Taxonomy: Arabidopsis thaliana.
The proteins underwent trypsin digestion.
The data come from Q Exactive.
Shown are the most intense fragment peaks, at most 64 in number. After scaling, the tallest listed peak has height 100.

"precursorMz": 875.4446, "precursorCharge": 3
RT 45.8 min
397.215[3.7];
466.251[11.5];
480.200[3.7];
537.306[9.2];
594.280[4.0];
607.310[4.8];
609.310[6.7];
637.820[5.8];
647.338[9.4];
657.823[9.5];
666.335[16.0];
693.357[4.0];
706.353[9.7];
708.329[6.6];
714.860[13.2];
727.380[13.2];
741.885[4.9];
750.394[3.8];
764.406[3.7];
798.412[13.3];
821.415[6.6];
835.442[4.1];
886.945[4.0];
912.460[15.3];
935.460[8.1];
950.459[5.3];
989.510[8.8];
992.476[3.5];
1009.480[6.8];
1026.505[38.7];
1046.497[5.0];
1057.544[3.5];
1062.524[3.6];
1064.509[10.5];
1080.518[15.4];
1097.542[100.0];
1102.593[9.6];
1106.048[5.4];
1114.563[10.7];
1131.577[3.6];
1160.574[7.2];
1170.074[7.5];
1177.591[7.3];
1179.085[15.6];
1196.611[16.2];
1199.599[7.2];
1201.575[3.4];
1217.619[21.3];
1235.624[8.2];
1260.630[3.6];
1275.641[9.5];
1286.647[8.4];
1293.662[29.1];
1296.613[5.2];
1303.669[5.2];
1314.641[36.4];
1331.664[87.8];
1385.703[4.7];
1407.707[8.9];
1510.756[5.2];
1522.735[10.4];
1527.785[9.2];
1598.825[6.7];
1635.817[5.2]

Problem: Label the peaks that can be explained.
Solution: 537.306 y5, 727.380 y6, 798.412 y7, 912.460 y8, 1026.505 y9, 1097.542 y10, 1196.611 y11, 1293.662 y12, 647.338 y12++, 1407.707 y13, 1522.735 y14, 1635.817 y15, 886.945 y16++, 1057.544 y19++, 1114.563 y20++, 1179.085 y21++, 1235.624 y22++, 989.510 b9, 1102.593 b10, 1217.619 b11, 609.310 b11++, 1331.664 b12, 666.335 b12++, 714.860 b13++, 1527.785 b14, 1598.825 b15, 1009.480 y9-NH3, 1080.518 y10-NH3, 1106.048 y20-NH3++, 1170.074 y21-H2O++, 607.310 b6-NH3, 1314.641 b12-NH3, 657.823 b12-NH3++, 706.353 b13-NH3++, 1510.756 b14-NH3, 1303.669 a12

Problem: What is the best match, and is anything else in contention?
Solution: GPLENLLDHLDNPVANNAW(+3.99)AFATK
Estimated confidence: fairly high, 90%

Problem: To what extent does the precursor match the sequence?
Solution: The calculated m/z is 875.4416, so the error is +3.4 ppm.

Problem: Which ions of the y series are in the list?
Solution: y5, y6, y7, y8, y9, y10, y11, y12, y13, y14, y15, y16, y19, y20, y21 and y22.

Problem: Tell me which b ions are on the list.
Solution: b9, b10, b11, b12, b13, b14 and b15.